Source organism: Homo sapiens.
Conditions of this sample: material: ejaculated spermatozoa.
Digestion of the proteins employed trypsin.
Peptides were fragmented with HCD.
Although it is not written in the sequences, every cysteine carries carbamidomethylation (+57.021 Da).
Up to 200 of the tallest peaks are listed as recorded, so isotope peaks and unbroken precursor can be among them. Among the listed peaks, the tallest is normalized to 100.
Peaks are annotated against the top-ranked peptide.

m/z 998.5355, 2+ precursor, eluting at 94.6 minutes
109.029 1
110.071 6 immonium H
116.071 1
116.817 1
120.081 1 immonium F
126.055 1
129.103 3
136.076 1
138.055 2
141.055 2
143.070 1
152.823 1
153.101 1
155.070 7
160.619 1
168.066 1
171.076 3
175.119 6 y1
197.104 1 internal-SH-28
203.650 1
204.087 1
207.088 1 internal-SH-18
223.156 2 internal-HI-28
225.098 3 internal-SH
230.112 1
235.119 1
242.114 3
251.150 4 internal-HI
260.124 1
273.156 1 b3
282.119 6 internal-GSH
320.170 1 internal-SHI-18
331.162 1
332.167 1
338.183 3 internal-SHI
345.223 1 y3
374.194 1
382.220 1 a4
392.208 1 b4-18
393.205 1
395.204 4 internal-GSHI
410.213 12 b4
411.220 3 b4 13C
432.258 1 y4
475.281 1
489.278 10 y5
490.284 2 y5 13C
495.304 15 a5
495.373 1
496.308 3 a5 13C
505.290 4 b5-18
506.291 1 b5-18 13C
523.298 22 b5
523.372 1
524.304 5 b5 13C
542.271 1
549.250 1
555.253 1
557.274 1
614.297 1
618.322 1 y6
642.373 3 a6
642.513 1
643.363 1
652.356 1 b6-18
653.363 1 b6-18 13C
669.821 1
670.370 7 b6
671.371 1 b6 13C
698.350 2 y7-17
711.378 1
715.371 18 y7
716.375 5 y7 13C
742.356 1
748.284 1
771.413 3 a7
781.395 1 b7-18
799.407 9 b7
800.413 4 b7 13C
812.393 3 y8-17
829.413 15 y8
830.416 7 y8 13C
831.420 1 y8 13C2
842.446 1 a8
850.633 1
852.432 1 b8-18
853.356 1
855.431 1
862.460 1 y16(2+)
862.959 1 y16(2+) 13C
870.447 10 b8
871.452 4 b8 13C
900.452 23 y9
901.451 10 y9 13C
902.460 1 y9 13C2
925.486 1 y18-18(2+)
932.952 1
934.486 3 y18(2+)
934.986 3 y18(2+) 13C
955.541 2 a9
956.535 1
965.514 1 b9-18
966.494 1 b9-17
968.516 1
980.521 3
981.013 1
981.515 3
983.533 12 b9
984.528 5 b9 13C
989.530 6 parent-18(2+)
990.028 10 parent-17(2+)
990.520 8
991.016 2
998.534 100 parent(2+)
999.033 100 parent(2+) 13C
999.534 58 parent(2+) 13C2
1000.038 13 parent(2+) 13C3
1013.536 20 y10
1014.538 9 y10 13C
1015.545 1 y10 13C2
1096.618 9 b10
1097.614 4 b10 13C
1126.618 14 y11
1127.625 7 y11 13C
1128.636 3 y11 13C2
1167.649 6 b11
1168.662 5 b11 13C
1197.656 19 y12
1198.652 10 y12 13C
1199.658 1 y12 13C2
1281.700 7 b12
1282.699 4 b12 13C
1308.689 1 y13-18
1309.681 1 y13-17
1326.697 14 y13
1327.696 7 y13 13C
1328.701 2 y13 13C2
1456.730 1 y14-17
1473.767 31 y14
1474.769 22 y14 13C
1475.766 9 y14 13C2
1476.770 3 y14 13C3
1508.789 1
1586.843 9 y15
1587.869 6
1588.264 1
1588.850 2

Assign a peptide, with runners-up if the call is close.
KGSHIFEALLANPEGSGLR (almost certain, 99%)